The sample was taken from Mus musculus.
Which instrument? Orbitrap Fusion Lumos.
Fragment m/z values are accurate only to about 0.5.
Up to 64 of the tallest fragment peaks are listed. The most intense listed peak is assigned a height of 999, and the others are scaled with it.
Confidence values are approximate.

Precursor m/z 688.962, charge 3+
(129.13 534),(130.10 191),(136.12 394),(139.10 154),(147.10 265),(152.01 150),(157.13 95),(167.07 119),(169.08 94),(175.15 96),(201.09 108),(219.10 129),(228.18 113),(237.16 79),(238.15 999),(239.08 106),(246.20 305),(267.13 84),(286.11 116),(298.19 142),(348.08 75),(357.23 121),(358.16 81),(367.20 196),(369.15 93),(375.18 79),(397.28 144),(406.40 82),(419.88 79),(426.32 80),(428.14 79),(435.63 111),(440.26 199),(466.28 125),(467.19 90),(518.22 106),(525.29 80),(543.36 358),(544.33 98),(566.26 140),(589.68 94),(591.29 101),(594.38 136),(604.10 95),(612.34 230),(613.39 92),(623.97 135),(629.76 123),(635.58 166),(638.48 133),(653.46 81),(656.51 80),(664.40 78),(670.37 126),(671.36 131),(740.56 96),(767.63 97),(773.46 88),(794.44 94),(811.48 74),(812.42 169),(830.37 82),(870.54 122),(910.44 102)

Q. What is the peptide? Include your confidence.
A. S[+79.9663]PAEVKS[+79.9663]PAEAKS[+79.9663]PAEVK, probability 99%

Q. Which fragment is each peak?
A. 147.10 (y_1); 246.20 (y_2); 375.18 (y_3); 543.36 (y_5); 604.10 (y_11^2+); 910.44 (b_16^2+); 129.13 (y_1-18); 228.18 (y_2-18); 357.23 (y_3-18); 428.14 (y_4-18); 525.29 (y_5-18); 612.34 (y_6-98); 740.56 (y_7-98); 811.48 (y_8-98); 638.48 (y_12-98^2+); 167.07 (b_2-98); 238.15 (b_3-98); 367.20 (b_4-98); 466.28 (b_5-98); 594.38 (b_6-98); 237.16 (a_2); 664.40 (a_6); 656.51 (parent-98^3+); 544.33 (y_5 M+1); 613.39 (y_6-98 M+1)

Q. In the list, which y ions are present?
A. y1, y2, y3, y5 and y11.

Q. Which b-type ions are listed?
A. b16.

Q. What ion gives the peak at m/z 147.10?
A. m/z 147.10 = y_1; the last residue (K), charge 1+.

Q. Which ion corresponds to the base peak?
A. The annotation at m/z 238.15 is b_3-98, which stands for the first 3 residues (SPA), charge 1+ after loss of phosphoric acid.